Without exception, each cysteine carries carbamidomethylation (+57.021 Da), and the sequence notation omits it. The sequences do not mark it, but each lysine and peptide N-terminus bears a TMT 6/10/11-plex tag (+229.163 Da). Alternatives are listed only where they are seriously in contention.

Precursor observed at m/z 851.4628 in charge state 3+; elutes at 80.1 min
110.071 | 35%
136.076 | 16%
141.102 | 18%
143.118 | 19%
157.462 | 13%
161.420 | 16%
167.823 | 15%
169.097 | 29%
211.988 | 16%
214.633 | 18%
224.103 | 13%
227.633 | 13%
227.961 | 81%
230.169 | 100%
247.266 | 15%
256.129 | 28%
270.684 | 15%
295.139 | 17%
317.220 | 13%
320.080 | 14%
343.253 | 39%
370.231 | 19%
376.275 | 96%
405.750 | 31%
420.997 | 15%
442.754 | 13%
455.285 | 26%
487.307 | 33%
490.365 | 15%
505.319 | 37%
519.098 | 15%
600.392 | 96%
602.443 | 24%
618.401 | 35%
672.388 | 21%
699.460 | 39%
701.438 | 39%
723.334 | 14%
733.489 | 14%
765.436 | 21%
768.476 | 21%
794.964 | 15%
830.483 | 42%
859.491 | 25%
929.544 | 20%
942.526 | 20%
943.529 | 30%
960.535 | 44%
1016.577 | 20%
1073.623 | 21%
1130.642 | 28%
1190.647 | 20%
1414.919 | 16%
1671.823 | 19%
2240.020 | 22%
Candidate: LSGIVCTIGPASSSVEM(ox)LEK - confident, 99%
Modified residues: oxidation on M17; Monoisotopic mass: 2551.3643 Da; Mass error: +0.9 ppm; Explained intensity: 53%; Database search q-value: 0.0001; Source protein: Pyruvate kinase (Pyk, O62619); Measured neutral mass: 2551.367 Da; Residues the ladder does not order: S2-G3, P10-E16
Peak annotations: 230.169 is cleaved tag, 256.129 is int PAS, 343.253 is b1, 376.275 is y1, 487.307 is b3, 505.319 is y2, 600.392 is b4, 618.401 is y3, 699.460 is b5, 701.438 is y4-CH4SO, 765.436 is y4, 830.483 is y5-CH4SO, 859.491 is b6, 929.544 is y6-CH4SO, 942.526 is b7-H2O, 960.535 is b7, 1016.577 is y7-CH4SO, 1073.623 is b8, 1130.642 is b9, 1190.647 is y9-CH4SO

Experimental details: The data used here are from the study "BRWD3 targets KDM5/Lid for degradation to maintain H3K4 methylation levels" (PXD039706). The sample comes from Drosophila melanogaster. Sample details: material: embryos; time: 18-24 h after egg laying; extract: anti-HA immunoprecipitation; mixed conditions: BRWD3-HA IP and Oregon-R control IP, 3 replicates each. Peptides were produced with trypsin as the protease. Spectra were acquired by HCD fragmentation; the instrument was Orbitrap Fusion.